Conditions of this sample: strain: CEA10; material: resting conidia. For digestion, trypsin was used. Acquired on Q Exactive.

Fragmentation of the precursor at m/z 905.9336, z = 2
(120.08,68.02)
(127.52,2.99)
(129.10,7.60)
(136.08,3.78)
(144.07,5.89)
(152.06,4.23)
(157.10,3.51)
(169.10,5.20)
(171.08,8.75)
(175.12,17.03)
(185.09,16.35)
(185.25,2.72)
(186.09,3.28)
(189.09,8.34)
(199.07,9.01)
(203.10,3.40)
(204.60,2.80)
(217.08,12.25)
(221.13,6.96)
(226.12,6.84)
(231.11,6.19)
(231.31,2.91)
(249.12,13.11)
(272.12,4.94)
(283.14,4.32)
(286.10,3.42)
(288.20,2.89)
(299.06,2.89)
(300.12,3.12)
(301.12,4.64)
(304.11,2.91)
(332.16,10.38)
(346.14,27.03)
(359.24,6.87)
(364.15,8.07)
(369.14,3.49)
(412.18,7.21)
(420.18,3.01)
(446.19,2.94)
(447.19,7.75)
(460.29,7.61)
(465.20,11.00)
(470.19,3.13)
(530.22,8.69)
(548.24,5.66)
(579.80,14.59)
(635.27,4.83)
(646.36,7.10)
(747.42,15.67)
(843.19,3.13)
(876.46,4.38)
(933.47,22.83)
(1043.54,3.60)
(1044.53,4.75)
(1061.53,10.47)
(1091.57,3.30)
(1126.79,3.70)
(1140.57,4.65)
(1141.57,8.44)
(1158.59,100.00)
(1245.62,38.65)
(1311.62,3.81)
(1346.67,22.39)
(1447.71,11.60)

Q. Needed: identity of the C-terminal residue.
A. R = arginine.

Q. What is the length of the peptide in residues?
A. 16 residues.

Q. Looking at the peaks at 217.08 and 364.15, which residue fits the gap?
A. Delta = 147.07; match: phenylalanine (F) (residue mass 147.07).

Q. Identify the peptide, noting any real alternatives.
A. DTFTTSPQGETWTAIR
P(correct): 99%

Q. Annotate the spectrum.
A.
- y10, 1158.59
- F immonium, 120.08
- y11, 1245.62
- b3-H2O, 346.14
- y8, 933.47
- y12, 1346.67
- y1, 175.12
- internal-SP, 185.09
- y6, 747.42
- y10 2+, 579.80
- internal-TF, 249.12
- b2, 217.08
- y13, 1447.71
- b4, 465.20
- y9, 1061.53
- b2-H2O, 199.07
- y10-NH3, 1141.57
- a2, 189.09
- b3, 364.15
- b4-H2O, 447.19
- y4, 460.29
- internal-PQGE, 412.18
- y5, 646.36
- internal-TF-CO, 221.13
- y3, 359.24
- internal-PQ, 226.12
- internal-TF-H2O, 231.11
- b5-H2O, 548.24
- b6-H2O, 635.27
- y9-NH3, 1044.53
- y10-H2O, 1140.57
- y7, 876.46
- internal-PQG, 283.14
- y9-H2O, 1043.54
- internal-SP-CO, 157.10
- internal-TT, 203.10
- y2, 288.20

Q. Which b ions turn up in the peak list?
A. b2, b3 and b4.

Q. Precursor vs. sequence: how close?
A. m/z calculated: 905.9339. Resulting error: -0.4 ppm.

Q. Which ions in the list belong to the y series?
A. y1, y2, y3, y4, y5, y6, y7, y8, y9, y10, y11, y12 and y13.

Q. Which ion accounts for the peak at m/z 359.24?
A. The peak at m/z 359.24 is assigned to y3, which represents the last 3 residues (AIR), charge 1+.